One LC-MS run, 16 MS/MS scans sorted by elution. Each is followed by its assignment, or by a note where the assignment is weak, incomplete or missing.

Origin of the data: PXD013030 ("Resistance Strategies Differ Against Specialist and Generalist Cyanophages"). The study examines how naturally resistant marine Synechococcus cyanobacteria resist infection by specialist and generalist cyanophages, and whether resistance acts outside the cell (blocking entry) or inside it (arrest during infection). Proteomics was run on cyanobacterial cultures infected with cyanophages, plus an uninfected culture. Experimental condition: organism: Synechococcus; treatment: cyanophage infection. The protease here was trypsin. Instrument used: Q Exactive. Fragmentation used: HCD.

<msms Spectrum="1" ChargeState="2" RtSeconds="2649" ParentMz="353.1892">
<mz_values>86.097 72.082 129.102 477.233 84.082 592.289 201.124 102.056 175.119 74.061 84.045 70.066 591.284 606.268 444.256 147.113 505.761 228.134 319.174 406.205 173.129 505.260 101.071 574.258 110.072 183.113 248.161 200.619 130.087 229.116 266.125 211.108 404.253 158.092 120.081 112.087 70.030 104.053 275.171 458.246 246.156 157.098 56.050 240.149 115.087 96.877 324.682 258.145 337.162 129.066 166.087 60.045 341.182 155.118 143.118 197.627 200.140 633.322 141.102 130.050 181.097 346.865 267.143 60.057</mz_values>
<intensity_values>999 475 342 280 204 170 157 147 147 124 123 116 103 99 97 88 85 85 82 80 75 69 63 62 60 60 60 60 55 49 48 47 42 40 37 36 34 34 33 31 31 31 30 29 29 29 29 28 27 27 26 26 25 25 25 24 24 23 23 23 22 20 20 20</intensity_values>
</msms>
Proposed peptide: LNASGSR picked at isotope +1, high
Modified residues: none
Elemental formula: C27H49N11O11
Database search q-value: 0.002
Order taken from the database: G5-S6
Fragment assignments: [(60.05, "S immonium"), (86.10, "L/I immonium"), (112.09, "R-NH3 immonium"), (158.09, "y(1)-NH3"), (175.12, "y(1)"), (200.14, "a(2)"), (211.11, "b(2)-NH3"), (228.13, "b(2)"), (319.17, "y(3)"), (406.21, "y(4)"), (574.26, "y(6)-NH3"), (591.28, "y(6)"), (592.29, "y(6) M+1")]

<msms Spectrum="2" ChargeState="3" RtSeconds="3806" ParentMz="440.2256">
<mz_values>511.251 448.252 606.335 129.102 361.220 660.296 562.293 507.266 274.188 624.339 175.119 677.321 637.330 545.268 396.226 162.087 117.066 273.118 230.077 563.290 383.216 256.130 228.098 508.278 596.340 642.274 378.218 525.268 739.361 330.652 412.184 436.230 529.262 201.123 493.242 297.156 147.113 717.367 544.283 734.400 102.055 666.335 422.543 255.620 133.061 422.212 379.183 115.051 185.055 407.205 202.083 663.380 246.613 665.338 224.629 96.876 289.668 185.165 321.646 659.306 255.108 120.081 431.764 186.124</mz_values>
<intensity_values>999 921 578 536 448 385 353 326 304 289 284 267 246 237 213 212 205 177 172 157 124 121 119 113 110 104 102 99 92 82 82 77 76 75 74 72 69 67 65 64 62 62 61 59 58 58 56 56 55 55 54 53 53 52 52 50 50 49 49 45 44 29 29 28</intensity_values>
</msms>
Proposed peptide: EGKVDLN[+0.9840]NSSVR, very high
Modified residues: deamidation on N7
Elemental formula: C53H91N17O22
Mass error: +1.9 ppm
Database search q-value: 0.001
Order taken from the database: E1-D5
Fragment assignments: [(102.06, "a(1)"), (175.12, "y(1)"), (186.12, "internal GK"), (202.08, "internal NS"), (224.63, "y(4)^2"), (230.08, "internal N[+0.9840]N"), (256.13, "b(5)-H2O^2"), (274.19, "y(2)"), (297.16, "b(3)-H2O"), (330.65, "y(6)-NH3^2"), (361.22, "y(3)"), (396.23, "b(4)-H2O"), (448.25, "y(4)"), (511.25, "b(5)-H2O"), (529.26, "b(5)"), (544.28, "y(5)-H2O"), (545.27, "y(5)-NH3"), (562.29, "y(5)"), (624.34, "b(6)-H2O"), (659.31, "y(6)-H2O"), (660.30, "y(6)-NH3"), (677.32, "y(6)"), (739.36, "b(7)-H2O")]

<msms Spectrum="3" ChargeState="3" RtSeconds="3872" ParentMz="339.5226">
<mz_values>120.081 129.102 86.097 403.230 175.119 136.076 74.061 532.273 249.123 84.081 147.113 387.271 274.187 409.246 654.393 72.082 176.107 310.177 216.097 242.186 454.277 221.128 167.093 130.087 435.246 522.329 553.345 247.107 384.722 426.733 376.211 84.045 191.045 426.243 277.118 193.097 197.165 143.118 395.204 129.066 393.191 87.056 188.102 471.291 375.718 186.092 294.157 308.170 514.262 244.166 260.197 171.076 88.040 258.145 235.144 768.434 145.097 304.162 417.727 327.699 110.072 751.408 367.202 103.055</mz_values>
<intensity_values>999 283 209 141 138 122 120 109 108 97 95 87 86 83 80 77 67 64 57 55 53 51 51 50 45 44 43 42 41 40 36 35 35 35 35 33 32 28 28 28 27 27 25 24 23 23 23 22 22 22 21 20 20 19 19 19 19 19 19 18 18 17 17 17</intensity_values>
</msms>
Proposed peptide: FTNTVH[+57.0215]IK, high
Modified residues: carbamidomethylation on H6
Elemental formula: C46H73N13O13
Mass error: +0.9 ppm
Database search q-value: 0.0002
Order taken from the database: none
Fragment assignments: [(72.08, "V immonium"), (74.06, "y(1)^2"), (84.08, "K-NH3 immonium"), (86.10, "L/I immonium"), (87.06, "N immonium"), (110.07, "H immonium"), (120.08, "F immonium"), (129.10, "y(1)-H2O"), (130.09, "y(1)-NH3"), (147.11, "y(1)"), (188.10, "internal TN-CO"), (216.10, "internal TN"), (221.13, "a(2)"), (242.19, "y(2)-H2O"), (249.12, "b(2)"), (260.20, "y(2)"), (294.16, "internal VH[+57.0215]"), (308.17, "internal H[+57.0215]I"), (327.70, "y(5)^2"), (375.72, "y(6)-H2O^2"), (376.21, "y(6)-NH3^2"), (384.72, "y(6)^2"), (395.20, "internal TVH[+57.0215]"), (426.24, "y(7)-H2O^2"), (426.73, "y(7)-NH3^2"), (435.25, "y(7)^2"), (454.28, "y(3)"), (553.35, "y(4)"), (654.39, "y(5)"), (751.41, "y(6)-NH3"), (768.43, "y(6)")]

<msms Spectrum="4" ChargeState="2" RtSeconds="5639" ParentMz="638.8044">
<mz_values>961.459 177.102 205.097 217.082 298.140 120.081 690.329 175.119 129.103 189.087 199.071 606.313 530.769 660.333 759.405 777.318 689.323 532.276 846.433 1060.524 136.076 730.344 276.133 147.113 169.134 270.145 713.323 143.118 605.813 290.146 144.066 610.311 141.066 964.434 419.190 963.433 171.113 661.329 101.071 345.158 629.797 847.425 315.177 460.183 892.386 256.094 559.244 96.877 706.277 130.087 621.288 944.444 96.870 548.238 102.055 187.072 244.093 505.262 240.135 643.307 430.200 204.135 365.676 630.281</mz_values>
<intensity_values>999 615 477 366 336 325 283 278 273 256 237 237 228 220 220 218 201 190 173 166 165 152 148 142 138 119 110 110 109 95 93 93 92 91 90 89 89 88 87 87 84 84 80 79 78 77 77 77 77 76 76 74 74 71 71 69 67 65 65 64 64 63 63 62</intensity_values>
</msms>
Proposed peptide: DTVN[+0.9840]SVQLEDR, very high
Modified residues: deamidation on N4
Elemental formula: C51H85N15O23
Mass error: -0.0 ppm
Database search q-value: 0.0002
Order taken from the database: D1-T2
Fragment assignments: [(101.07, "Q immonium"), (102.06, "E immonium"), (175.12, "y(1)"), (189.09, "a(2)"), (199.07, "b(2)-H2O"), (217.08, "b(2)"), (290.15, "y(2)"), (298.14, "b(3)-H2O"), (419.19, "y(3)"), (530.77, "y(9)^2"), (532.28, "y(4)"), (629.80, "p-H2O^2"), (643.31, "y(5)-NH3"), (660.33, "y(5)"), (759.41, "y(6)"), (846.43, "y(7)"), (944.44, "y(8)-NH3"), (961.46, "y(8)"), (1060.52, "y(9)")]

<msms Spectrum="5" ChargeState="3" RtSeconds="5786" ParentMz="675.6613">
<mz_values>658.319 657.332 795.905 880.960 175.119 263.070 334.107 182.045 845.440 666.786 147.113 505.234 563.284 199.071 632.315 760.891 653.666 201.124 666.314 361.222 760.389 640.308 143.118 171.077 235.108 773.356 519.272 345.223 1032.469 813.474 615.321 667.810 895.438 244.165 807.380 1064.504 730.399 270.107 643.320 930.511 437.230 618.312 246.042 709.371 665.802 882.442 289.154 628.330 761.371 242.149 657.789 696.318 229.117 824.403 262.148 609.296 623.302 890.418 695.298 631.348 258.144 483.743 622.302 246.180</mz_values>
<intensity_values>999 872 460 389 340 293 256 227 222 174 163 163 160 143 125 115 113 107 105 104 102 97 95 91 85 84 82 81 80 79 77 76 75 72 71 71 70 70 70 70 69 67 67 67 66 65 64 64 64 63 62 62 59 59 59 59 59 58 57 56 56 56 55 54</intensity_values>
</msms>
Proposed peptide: DM[+15.9949]AVAFRPSHADATYQVK picked at isotope +2, very high
Modified residues: oxidation on M2
Elemental formula: C88H135N25O28S
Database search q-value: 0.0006
Order taken from the database: D1-M2, F6-R7, P8-A11, A13-Q16
Fragment assignments: [(147.11, "y(1)"), (199.07, "b(2)-CH4SO"), (242.15, "internal AVA"), (246.18, "y(2)"), (263.07, "b(2)"), (270.11, "b(3)-CH4SO"), (334.11, "b(3)"), (653.67, "p-CH4SO^3"), (657.79, "b(12)^2"), (760.39, "y(13)^2"), (760.89, "y(13)^2 M+1"), (795.91, "y(14)^2"), (807.38, "b(7)"), (824.40, "y(7)"), (845.44, "y(15)^2"), (880.96, "y(16)^2")]

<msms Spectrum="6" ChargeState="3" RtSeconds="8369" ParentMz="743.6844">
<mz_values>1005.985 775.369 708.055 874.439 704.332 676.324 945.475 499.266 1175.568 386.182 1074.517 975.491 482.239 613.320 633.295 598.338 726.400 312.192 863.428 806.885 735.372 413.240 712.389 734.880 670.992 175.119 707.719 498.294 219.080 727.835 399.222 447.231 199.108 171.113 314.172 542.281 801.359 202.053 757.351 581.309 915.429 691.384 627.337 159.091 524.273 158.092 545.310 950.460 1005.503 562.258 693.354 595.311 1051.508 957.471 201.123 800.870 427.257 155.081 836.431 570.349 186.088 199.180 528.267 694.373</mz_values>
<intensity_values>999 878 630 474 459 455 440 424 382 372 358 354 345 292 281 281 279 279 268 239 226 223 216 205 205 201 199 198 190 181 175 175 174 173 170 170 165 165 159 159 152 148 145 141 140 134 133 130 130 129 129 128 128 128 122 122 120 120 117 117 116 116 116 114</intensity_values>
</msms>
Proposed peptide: AM[+15.9949]PGMLVFRPGDAN[+0.9840]ETSGAYK, low
Fragment assignments: [(155.08, "b(2)-CH4SO"), (219.08, "b(2)"), (670.99, "y(19)^3"), (757.35, "y(14)^2"), (806.89, "y(15)^2"), (1005.99, "y(19)^2")]

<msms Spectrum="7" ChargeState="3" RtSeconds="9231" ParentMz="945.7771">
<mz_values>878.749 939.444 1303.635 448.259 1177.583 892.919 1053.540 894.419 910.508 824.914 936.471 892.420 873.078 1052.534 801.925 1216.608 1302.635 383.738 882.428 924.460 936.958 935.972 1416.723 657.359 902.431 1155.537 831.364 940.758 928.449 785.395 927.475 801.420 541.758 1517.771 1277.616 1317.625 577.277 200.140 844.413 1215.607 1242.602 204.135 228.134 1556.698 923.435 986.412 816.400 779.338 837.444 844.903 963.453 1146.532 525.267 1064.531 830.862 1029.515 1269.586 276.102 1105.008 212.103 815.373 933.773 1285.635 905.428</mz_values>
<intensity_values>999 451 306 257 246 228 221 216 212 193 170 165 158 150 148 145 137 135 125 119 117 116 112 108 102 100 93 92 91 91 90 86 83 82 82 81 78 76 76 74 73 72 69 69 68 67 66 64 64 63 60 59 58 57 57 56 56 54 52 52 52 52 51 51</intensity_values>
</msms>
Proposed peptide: EAPGGLTGSWDDGYDRFDEPQPLRR picked at isotope +1, high
Modified residues: none
Elemental formula: C123H180N36O42
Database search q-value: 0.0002
Order taken from the database: P3-L6, G8-D11, G13-D15, R16-D18, P20-R25
Fragment assignments: [(212.10, "internal PGG"), (228.13, "internal GGL"), (383.74, "y(6)^2"), (448.26, "y(7)^2"), (525.27, "b(6)"), (657.36, "y(10)^2"), (816.40, "y(13)-NH3^2"), (824.91, "y(13)^2"), (878.75, "y(23)^3"), (882.43, "y(14)^2"), (902.43, "y(24)^3"), (939.44, "p-H2O^3"), (1105.01, "y(18)^2"), (1146.53, "y(19)-H2O^2"), (1155.54, "y(19)^2"), (1317.63, "y(23)^2")]

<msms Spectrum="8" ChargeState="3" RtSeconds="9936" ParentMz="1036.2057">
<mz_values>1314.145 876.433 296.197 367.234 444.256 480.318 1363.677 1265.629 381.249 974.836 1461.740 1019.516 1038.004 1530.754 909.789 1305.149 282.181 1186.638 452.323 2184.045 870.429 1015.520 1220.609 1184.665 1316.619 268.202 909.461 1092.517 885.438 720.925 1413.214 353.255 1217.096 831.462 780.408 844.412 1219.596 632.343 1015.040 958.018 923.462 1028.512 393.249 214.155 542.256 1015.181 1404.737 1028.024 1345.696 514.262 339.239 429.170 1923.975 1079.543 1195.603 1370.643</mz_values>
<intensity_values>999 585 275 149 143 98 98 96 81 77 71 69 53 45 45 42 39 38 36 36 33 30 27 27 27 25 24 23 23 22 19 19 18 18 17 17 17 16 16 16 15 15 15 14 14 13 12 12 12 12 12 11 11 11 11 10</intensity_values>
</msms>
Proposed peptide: AIPVVPPSSTEALGW[+15.9949]SFRPSPNLQDAPTR, low
Fragment assignments: [(282.18, "b(3)"), (296.20, "internal PVV"), (353.26, "a(4)"), (381.25, "b(4)"), (393.25, "internal PVVP"), (444.26, "y(4)"), (452.32, "a(5)"), (480.32, "b(5)"), (542.26, "y(5)-NH3"), (885.44, "y(15)-H2O^2"), (974.84, "y(27)^3"), (1079.54, "y(19)^2"), (1195.60, "y(11)"), (1217.10, "y(22)^2"), (1265.63, "y(23)^2"), (1305.15, "y(24)-H2O^2"), (1314.15, "y(24)^2"), (1363.68, "y(25)^2"), (1413.21, "y(26)^2"), (1461.74, "y(27)^2")]

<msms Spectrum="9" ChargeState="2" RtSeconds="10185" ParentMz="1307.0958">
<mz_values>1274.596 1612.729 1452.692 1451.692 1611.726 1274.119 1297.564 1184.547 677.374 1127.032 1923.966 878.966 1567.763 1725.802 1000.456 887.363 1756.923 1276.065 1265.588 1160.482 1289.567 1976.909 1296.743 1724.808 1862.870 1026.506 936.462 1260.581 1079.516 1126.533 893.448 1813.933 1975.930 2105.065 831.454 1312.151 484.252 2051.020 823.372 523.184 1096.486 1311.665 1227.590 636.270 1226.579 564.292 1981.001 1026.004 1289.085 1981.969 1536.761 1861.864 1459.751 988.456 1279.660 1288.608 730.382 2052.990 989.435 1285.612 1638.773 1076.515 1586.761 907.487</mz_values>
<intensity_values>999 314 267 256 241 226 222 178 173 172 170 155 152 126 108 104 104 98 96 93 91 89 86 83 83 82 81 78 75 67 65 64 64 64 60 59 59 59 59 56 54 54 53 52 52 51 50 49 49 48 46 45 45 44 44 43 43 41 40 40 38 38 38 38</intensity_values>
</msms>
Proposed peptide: M[+15.9949]PDYINHIC[+57.0215]PQFGETDINFQR picked at isotope +2, high
Modified residues: oxidation on M1 and carbamidomethylation on C9
Elemental formula: C114H167N31O36S2
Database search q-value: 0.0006
Order taken from the database: M1-D3, P10-Q11, G13-E14, T15-D16, N18-R21
Fragment assignments: [(523.18, "b(4)"), (564.29, "y(4)"), (636.27, "b(5)"), (677.37, "y(5)"), (823.37, "b(7)-CH4SO"), (887.36, "b(7)"), (893.45, "y(7)"), (936.46, "b(8)-CH4SO"), (988.46, "y(16)^2"), (1000.46, "b(8)"), (1079.52, "y(9)"), (1096.49, "b(9)-CH4SO"), (1126.53, "y(18)^2"), (1127.03, "y(18)^2 M+1"), (1160.48, "b(9)"), (1226.58, "y(10)"), (1227.59, "y(10) M+1"), (1297.56, "p-NH3^2"), (1451.69, "y(12)"), (1452.69, "y(12) M+1"), (1611.73, "y(13)"), (1612.73, "y(13) M+1"), (1724.81, "y(14)"), (1725.80, "y(14) M+1"), (1861.86, "y(15)"), (1862.87, "y(15) M+1"), (1975.93, "y(16)")]

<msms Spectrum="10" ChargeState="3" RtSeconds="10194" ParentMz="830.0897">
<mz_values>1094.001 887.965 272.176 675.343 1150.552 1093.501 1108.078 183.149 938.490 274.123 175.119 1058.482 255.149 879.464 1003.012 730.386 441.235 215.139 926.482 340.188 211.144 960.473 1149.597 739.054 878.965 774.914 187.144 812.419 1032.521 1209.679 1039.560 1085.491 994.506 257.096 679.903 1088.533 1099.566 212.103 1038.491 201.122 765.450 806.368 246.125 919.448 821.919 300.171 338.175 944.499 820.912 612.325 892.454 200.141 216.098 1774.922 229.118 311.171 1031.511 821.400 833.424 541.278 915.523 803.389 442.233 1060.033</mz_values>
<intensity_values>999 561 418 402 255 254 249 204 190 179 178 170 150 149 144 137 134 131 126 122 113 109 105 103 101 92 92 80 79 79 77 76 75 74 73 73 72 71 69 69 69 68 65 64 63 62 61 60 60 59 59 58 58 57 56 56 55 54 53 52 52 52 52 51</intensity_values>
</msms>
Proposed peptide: LC[+57.0215]PIETPEGPNAGLINSLATH[+57.0215]AR, moderate
Fragment assignments: [(175.12, "y(1)"), (246.13, "a(2)"), (274.12, "b(2)"), (340.19, "internal PIE"), (441.24, "internal PIET"), (541.28, "y(4)"), (612.33, "y(5)"), (739.05, "y(21)^3"), (774.91, "y(15)^2"), (878.97, "y(17)-H2O^2"), (879.46, "y(17)-NH3^2"), (887.97, "y(17)^2"), (926.48, "y(8)"), (938.49, "y(18)^2"), (994.51, "y(19)-NH3^2"), (1003.01, "y(19)^2"), (1039.56, "y(9)"), (1099.57, "y(21)-NH3^2"), (1108.08, "y(21)^2"), (1209.68, "y(11)"), (1774.92, "y(17)")]

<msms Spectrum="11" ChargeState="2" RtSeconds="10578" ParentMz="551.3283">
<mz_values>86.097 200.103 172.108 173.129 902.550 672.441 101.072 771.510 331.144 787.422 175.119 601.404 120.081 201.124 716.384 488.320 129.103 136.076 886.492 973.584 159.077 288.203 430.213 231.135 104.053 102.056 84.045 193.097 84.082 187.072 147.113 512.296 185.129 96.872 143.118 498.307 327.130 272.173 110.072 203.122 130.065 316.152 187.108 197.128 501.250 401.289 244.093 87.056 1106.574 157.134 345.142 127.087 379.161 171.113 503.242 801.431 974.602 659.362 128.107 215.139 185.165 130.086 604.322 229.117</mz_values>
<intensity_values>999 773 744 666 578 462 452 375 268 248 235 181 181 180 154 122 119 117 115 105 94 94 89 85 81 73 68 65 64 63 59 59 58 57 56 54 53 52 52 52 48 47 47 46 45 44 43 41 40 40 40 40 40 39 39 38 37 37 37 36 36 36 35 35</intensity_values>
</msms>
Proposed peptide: [+57.0215]-AAMVALSLLR, high
Modified residues: carbamidomethylation on the N-terminus
Elemental formula: C48H88N14O13S
Mass error: +4.0 ppm
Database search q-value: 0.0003
Order taken from the database: none
Fragment assignments: [(86.10, "L/I immonium"), (101.07, "a(1)"), (104.05, "M immonium"), (143.12, "internal VA-CO"), (157.13, "internal AL-CO"), (171.11, "internal VA"), (172.11, "a(2)"), (173.13, "internal LS-CO"), (175.12, "y(1)"), (185.13, "internal AL"), (200.10, "b(2)"), (201.12, "internal LS"), (288.20, "y(2)"), (331.14, "b(3)"), (401.29, "y(3)"), (430.21, "b(4)"), (488.32, "y(4)"), (501.25, "b(5)"), (601.40, "y(5)"), (672.44, "y(6)"), (771.51, "y(7)"), (902.55, "y(8)"), (973.58, "y(9)")]

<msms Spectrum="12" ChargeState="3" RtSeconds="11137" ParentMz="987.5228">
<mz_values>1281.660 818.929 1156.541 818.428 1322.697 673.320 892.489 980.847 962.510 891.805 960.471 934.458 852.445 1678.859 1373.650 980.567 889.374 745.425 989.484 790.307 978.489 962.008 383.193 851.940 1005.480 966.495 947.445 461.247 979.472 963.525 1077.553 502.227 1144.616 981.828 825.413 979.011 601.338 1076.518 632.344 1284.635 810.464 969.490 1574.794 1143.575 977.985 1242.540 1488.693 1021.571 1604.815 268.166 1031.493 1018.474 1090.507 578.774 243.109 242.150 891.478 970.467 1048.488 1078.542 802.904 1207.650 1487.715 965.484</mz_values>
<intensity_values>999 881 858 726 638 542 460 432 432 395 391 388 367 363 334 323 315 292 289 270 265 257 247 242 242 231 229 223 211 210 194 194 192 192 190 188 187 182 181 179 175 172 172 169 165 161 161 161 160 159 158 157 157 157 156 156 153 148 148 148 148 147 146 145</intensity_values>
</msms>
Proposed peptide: GLDERPLLEAIDPEKDADGLHTLNLGR picked at isotope +3, low
Fragment assignments: [(810.46, "y(7)"), (818.43, "y(15)^2"), (818.93, "y(15)^2 M+1"), (891.48, "y(24)^3"), (891.81, "y(24)^3 M+1"), (980.57, "y(9)"), (980.85, "p-NH3^3"), (1077.55, "b(10)-NH3"), (1281.66, "y(12)"), (1322.70, "b(12)")]

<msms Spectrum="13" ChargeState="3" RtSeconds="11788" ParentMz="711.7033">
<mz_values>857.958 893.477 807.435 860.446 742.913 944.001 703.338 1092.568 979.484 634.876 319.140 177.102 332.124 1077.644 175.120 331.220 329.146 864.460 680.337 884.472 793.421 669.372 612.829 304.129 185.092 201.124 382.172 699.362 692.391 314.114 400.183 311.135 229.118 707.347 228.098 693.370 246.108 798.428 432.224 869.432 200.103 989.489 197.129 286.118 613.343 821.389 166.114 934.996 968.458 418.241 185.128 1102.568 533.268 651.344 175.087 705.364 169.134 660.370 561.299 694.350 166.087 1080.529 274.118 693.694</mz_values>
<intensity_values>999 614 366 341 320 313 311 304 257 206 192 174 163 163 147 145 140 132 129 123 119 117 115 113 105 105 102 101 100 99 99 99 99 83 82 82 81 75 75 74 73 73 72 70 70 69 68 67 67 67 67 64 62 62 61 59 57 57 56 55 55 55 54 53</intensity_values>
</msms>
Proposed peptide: SGTTATETDLAGLVAQAVDRR picked at isotope +1, high
Modified residues: none
Elemental formula: C87H150N28O34
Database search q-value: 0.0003
Order taken from the database: S1-T3, L10-D19
Fragment assignments: [(166.11, "y(2)^2"), (175.12, "y(1)"), (185.13, "internal LA"), (200.10, "internal AQ"), (201.12, "internal DL-CO"), (228.10, "b(3)-H2O"), (229.12, "internal DL"), (246.11, "b(3)"), (329.15, "b(4)-H2O"), (331.22, "y(2)"), (400.18, "b(5)-H2O"), (634.88, "y(12)^2"), (692.39, "y(13)^2"), (705.36, "p-H2O^3"), (742.91, "y(14)^2"), (798.43, "y(7)-NH3"), (807.44, "y(15)^2"), (857.96, "y(16)^2"), (884.47, "y(17)-H2O^2"), (893.48, "y(17)^2"), (935.00, "y(18)-H2O^2"), (944.00, "y(18)^2")]

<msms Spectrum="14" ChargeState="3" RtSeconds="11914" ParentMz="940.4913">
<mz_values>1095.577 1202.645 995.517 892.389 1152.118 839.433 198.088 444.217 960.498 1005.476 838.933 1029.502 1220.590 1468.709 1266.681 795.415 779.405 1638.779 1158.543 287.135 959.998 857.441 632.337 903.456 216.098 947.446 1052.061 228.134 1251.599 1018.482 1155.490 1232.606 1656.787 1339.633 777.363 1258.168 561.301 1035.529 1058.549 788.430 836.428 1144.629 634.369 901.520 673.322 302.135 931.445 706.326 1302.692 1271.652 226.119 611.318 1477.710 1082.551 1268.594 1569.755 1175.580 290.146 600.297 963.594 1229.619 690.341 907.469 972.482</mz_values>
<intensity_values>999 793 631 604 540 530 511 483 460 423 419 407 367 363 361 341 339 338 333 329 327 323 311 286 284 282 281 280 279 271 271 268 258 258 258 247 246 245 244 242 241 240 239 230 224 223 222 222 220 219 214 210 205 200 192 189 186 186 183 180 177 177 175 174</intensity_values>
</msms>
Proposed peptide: GSAAQTLSLALESPLKTDQASDALQFR picked at isotope +1, very high
Modified residues: none
Elemental formula: C121H200N34O43
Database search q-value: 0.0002
Order taken from the database: G1-A3, P14-K16, T17-D18, S21-D22, A23-R27
Fragment assignments: [(198.09, "b(3)-H2O"), (216.10, "b(3)"), (287.14, "b(4)"), (611.32, "b(7)-H2O"), (634.37, "y(5)"), (795.42, "y(14)^2"), (836.43, "y(7)"), (838.93, "y(15)^2"), (839.43, "y(15)^2 M+1"), (903.46, "y(16)^2"), (907.47, "y(8)"), (960.00, "y(17)^2"), (960.50, "y(17)^2 M+1"), (995.52, "y(18)^2"), (1035.53, "y(9)"), (1052.06, "y(19)^2"), (1095.58, "y(20)^2"), (1152.12, "y(21)^2"), (1202.65, "y(22)^2"), (1251.60, "y(11)"), (1258.17, "y(23)-NH3^2"), (1266.68, "y(23)^2")]

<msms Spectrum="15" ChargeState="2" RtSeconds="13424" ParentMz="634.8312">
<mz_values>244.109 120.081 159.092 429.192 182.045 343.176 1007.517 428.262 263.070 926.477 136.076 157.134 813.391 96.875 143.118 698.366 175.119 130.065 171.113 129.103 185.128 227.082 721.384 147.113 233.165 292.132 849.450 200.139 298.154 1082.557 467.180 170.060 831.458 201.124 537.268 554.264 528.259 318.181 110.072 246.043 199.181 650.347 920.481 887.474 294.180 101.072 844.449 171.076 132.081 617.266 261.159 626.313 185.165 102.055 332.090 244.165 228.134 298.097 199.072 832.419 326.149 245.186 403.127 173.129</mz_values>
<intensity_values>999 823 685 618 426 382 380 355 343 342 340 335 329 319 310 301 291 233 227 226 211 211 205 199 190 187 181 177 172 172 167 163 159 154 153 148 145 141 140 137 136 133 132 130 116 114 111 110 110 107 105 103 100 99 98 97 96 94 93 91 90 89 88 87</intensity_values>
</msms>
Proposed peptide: WGVLDGLVHC[+57.0215]L, high
Modified residues: carbamidomethylation on C10
Elemental formula: C58H89N15O15S
Mass error: +7.5 ppm
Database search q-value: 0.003
Order taken from the database: G6-L7, C10-L11
Fragment assignments: [(110.07, "H immonium"), (159.09, "W immonium"), (244.11, "b(2)"), (292.13, "y(2)"), (343.18, "b(3)"), (429.19, "y(3)"), (528.26, "y(4)"), (626.31, "p-NH3^2"), (698.37, "y(6)"), (813.39, "y(7)"), (926.48, "y(8)"), (1082.56, "y(10)")]

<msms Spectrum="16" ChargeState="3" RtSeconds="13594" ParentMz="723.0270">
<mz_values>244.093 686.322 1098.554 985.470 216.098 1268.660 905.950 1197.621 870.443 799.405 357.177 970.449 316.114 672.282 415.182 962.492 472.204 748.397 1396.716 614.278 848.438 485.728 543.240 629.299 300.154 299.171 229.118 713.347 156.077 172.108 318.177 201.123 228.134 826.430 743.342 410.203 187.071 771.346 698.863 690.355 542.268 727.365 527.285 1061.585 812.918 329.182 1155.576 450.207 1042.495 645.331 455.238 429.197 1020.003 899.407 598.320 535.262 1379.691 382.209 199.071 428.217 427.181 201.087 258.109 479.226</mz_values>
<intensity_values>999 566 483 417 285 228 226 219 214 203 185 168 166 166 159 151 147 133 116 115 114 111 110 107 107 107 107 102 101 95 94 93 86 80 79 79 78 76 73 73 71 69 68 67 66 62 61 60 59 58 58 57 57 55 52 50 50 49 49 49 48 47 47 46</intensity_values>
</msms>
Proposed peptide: [+57.0215]-ADIDAEVQAVIDAIGSSHGGGK, moderate
Fragment assignments: [(187.07, "internal DA"), (201.09, "internal AE"), (201.12, "internal DI-CO"), (216.10, "a(2)"), (228.13, "internal VQ"), (229.12, "internal DI"), (244.09, "b(2)"), (299.17, "internal VQA"), (300.15, "internal IDA"), (316.11, "internal DAE"), (318.18, "y(4)"), (329.18, "a(3)"), (357.18, "b(3)"), (415.18, "internal DIDA"), (428.22, "internal AEVQ"), (429.20, "internal IDAE"), (455.24, "y(5)"), (472.20, "b(4)"), (542.27, "y(6)"), (543.24, "b(5)"), (629.30, "y(7)"), (672.28, "b(6)"), (686.32, "y(8)"), (690.36, "y(15)-NH3^2"), (698.86, "y(15)^2"), (748.40, "y(16)^2"), (771.35, "b(7)"), (799.41, "y(9)"), (812.92, "y(17)^2"), (848.44, "y(18)^2"), (870.44, "y(10)"), (899.41, "b(8)"), (905.95, "y(19)^2"), (962.49, "y(20)^2"), (970.45, "b(9)"), (985.47, "y(11)"), (1020.00, "y(21)^2"), (1098.55, "y(12)"), (1197.62, "y(13)"), (1268.66, "y(14)"), (1379.69, "y(15)-NH3"), (1396.72, "y(15)")]